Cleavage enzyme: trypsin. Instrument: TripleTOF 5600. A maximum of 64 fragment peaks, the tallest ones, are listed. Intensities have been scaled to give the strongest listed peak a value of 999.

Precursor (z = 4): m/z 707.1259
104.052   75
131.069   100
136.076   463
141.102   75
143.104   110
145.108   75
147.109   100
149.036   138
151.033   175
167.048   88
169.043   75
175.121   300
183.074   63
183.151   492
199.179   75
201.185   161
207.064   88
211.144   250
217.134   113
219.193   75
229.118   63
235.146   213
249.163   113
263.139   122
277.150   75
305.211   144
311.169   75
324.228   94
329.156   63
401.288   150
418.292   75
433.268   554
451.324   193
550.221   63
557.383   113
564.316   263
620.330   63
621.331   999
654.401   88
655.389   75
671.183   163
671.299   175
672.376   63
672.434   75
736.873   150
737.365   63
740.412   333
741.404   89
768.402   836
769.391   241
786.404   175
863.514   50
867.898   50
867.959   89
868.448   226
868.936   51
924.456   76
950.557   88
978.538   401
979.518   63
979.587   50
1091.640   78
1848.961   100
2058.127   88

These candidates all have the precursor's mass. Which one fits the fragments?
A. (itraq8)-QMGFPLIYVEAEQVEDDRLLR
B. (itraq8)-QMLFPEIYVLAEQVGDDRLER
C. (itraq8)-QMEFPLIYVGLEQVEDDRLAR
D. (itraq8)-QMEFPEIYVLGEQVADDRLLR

Option A. Matched b and y ions by option: 12 for A, 3 for B, 3 for C and 5 for D.

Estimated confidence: secure, 99%
Fragment matches:
b3	621.33
b4	768.40
b1	433.27
internal PL-CO	183.15
immonium Y	136.08
b6	978.54
a4	740.41
y1	175.12
b2	564.32
internal PL	211.14
internal YV-CO	235.15
y13++	786.40
y3	401.29
y12++	736.87
cleaved tag	305.21
internal YV	263.14
y4	557.38
internal PLI	324.23
y5-H2O	654.40
y17	2058.13
b7	1091.64
immonium M	104.05
y5-NH3	655.39
internal VE	229.12